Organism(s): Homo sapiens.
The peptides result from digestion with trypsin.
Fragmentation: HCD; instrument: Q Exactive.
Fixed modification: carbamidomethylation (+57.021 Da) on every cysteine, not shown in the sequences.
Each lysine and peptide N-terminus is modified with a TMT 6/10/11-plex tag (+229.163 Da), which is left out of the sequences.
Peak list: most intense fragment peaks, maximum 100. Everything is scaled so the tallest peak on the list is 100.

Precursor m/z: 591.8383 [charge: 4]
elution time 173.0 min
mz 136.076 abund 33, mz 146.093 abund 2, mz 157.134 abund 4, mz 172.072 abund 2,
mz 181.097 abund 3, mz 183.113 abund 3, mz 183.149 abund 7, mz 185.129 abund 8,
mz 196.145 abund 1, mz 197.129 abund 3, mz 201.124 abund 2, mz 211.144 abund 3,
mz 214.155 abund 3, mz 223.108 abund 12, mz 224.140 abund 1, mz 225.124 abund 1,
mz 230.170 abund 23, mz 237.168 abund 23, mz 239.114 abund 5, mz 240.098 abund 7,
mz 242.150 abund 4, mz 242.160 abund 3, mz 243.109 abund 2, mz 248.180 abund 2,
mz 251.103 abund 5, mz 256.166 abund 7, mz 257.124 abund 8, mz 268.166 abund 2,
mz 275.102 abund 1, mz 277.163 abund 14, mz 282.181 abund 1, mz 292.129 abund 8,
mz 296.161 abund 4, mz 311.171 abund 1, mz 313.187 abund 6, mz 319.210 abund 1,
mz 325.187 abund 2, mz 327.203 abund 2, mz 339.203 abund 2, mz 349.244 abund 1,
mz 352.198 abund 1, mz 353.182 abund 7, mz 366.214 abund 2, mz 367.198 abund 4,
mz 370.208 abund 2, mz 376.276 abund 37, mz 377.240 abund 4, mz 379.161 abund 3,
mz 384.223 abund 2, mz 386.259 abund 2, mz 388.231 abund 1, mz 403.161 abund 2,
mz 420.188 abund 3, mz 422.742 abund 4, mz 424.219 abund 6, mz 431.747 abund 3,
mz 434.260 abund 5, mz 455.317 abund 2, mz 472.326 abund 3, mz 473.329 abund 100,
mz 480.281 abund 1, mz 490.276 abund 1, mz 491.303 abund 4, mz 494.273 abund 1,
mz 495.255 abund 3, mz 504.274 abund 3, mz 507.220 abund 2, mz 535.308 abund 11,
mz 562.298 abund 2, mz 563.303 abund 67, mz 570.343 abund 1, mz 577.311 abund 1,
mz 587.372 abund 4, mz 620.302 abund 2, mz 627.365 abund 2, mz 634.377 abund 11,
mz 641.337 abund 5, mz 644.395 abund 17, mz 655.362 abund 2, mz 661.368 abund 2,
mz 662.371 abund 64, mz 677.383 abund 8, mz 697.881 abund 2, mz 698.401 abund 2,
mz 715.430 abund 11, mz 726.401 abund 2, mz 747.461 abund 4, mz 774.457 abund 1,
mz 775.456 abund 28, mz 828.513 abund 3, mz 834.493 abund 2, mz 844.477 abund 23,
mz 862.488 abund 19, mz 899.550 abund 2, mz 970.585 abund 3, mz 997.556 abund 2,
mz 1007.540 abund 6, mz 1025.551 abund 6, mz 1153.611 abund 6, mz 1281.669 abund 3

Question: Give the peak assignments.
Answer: {"imm(Y)": 136.076, "int(LA-CO)": 157.134, "int(GN)": 172.072, "int(IS-H2O)": 183.113, "int(LA)": 185.129, "int(IS)": 201.124, "int(QL-CO)": 214.155, "int(SY-CO)": 223.108, "cleaved tag": 230.170, "y(2)++": 237.168, "int(QL)": 242.150, "int(AGN)": 243.109, "int(SY)": 251.103, "int(LAA)": 256.166, "int(QQ)": 257.124, "int(YQ)": 292.129, "int(QLA)": 313.187, "int(AALA)": 327.203, "a(1)": 349.244, "int(QQL)": 370.208, "y(1)": 376.276, "b(1)": 377.240, "int(SYQ)": 379.161, "int(QLAA)": 384.223, "int(YQQ)": 420.188, "b(2)": 434.260, "y(2)-H2O": 455.317, "y(2)": 473.329, "int(SYQQ)": 507.220, "a(3)": 535.308, "b(3)": 563.303, "y(3)-NH3": 570.343, "y(3)": 587.372, "y(4)-NH3": 627.365, "a(4)": 634.377, "y(4)": 644.395, "b(4)": 662.371, "y(5)-NH3": 698.401, "y(5)": 715.430, "a(5)": 747.461, "b(5)": 775.456, "y(6)": 828.513, "a(6)": 834.493, "b(6)-H2O": 844.477, "b(6)": 862.488, "y(7)": 899.550, "y(8)": 970.585, "a(7)": 997.556, "b(7)-H2O": 1007.540, "b(7)": 1025.551, "b(8)": 1153.611, "b(9)": 1281.669}

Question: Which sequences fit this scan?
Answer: FGEVISYQQLAALAGNPK, 99%

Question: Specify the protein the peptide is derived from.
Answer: Methylated-DNA--protein-cysteine methyltransferase (MGMT, P16455), residues 108 to 125.

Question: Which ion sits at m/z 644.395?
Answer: m/z 644.395, ion y(4), the last 4 residues (GNPK), charge 1+.

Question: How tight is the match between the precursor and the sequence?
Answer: The calculated m/z equals 591.8386; accordingly, the error equals -0.6 ppm.